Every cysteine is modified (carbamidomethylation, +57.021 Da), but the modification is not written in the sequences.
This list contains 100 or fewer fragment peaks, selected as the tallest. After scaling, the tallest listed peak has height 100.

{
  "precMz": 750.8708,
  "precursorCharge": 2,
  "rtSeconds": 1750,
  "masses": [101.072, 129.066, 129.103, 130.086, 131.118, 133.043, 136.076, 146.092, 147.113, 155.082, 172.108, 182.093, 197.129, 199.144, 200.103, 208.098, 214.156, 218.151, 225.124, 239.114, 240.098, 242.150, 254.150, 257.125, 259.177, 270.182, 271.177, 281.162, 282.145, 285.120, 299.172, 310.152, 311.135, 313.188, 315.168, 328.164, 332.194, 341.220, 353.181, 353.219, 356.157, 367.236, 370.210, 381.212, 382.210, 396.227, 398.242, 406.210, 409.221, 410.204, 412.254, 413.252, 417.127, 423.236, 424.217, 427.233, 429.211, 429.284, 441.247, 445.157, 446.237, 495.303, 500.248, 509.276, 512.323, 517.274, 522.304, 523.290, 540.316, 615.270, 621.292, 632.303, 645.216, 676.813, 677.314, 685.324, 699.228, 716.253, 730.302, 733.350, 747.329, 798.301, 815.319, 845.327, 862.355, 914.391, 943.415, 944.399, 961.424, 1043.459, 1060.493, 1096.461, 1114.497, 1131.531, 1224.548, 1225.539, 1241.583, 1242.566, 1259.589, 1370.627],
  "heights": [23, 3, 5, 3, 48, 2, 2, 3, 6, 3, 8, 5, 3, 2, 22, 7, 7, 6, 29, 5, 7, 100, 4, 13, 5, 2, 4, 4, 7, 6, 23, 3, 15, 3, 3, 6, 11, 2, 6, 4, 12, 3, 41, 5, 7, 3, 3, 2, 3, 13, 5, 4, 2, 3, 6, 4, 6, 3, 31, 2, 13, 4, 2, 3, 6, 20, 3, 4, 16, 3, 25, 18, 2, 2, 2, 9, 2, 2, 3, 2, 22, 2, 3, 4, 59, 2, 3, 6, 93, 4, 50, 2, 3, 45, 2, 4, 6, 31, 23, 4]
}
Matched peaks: 147.113 = y1 | 218.151 = y2 | 332.194 = y3 | 446.237 = y4 | 517.274 = y5 | 632.303 = y6 | 747.329 = y7 | 862.355 = y8 | 961.424 = y9 | 1060.493 = y10 | 1131.531 = y11 | 1259.589 = y12 | 242.150 = b2 | 370.210 = b3 | 441.247 = b4 | 540.316 = b5 | 129.103 = y1-H2O | 130.086 = y1-NH3 | 315.168 = y3-NH3 | 429.211 = y4-NH3 | 500.248 = y5-NH3 | 615.270 = y6-NH3 | 730.302 = y7-NH3 | 845.327 = y8-NH3 | 943.415 = y9-H2O | 944.399 = y9-NH3 | 1043.459 = y10-NH3 | 1114.497 = y11-NH3 | 1241.583 = y12-H2O | 1242.566 = y12-NH3 | 621.292 = y12-H2O++ | 1370.627 = y13-NH3 | 685.324 = y13-H2O++ | 225.124 = b2-NH3 | 353.181 = b3-NH3 | 423.236 = b4-H2O | 424.217 = b4-NH3 | 522.304 = b5-H2O | 523.290 = b5-NH3 | 214.156 = a2 | 413.252 = a4 | 512.323 = a5 | 172.108 = int. QA-CO | 199.144 = int. VV | 200.103 = int. QA | 257.125 = int. QQ | 270.182 = int. AVV | 299.172 = int. QAV | 328.164 = int. QQA | 398.242 = int. QAVV | 417.127 = int. DDDA | 427.233 = int. QQAV | 445.157 = int. VDDD | 101.072 = Q immonium
ID: LQQAVVDDDANNAK
Chance of being right: 0.99
Lower-ranked matches: none found
Elemental formula: C61H101N19O25 | Calculated mass: 1499.7216 Da | Error: +3.6 ppm | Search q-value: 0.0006 | Protein: CD81 antigen (CD81, P60033) | Precursor neutral mass: 1499.727 Da

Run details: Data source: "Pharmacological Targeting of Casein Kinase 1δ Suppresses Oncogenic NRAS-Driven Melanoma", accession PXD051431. The sample was taken from Homo sapiens. Experimental condition: strain: SK-MEL-103; material: cells; treatment: bait: FLAG-S-NRAS Q61R; extract: tandem affinity purification (anti-FLAG then S-protein). The protease used was trypsin. Instrument = Q Exactive; fragmentation = HCD.